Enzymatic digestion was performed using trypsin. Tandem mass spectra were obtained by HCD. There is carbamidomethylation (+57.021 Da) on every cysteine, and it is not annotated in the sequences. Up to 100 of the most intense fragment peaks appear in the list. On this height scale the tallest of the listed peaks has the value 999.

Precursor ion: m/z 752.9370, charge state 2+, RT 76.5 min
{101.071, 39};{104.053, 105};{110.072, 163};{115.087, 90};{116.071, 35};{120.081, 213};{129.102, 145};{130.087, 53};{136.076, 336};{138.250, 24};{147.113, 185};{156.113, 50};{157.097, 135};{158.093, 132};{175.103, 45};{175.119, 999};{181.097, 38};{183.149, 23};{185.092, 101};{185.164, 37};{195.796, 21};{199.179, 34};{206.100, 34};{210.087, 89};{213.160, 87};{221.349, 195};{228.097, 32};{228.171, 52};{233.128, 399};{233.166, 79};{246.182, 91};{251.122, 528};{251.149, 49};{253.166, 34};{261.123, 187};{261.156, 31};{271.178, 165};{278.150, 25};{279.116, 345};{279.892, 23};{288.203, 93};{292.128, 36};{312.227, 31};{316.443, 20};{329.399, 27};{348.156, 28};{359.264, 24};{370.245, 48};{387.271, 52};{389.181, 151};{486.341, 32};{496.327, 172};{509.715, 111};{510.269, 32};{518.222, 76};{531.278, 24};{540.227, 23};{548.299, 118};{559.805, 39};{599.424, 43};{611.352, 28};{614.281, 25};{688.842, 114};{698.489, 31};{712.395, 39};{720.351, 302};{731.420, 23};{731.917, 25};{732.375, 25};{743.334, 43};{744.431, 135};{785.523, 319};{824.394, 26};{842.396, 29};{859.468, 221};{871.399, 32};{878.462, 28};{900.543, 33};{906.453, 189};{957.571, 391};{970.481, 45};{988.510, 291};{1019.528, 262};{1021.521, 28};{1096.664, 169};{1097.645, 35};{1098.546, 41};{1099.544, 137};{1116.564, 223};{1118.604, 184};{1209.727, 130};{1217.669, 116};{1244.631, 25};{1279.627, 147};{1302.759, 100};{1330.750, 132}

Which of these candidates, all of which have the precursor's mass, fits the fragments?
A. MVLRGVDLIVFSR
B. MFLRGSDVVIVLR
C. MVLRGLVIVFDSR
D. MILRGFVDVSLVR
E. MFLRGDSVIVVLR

The answer is MFLRGDSVIVVLR, option E. Counting the matched b and y ions gives 3 for A, 14 for B, 2 for C, 5 for D and 19 for E.

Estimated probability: 0.99
Interpreted peaks:
104.053,Imm-M
120.081,Imm-F
158.093,y1-NH3
175.119,y1
185.164,internal-VI-CO
213.160,internal-VI
251.122,a2
271.178,y2-NH3
279.116,b2
288.203,y2
312.227,internal-VIV
370.245,y3-NH3
387.271,y3
486.341,y4
510.269,b9++
531.278,b4-NH3
548.299,b4
559.805,b10++
599.424,y5
698.489,y6
720.351,b6
744.431,precursor-NH3++
785.523,y7
900.543,y8
906.453,b8
957.571,y9
1019.528,b9
1118.604,b10
1209.727,y11-NH3
1217.669,b11
1302.759,a12
1330.750,b12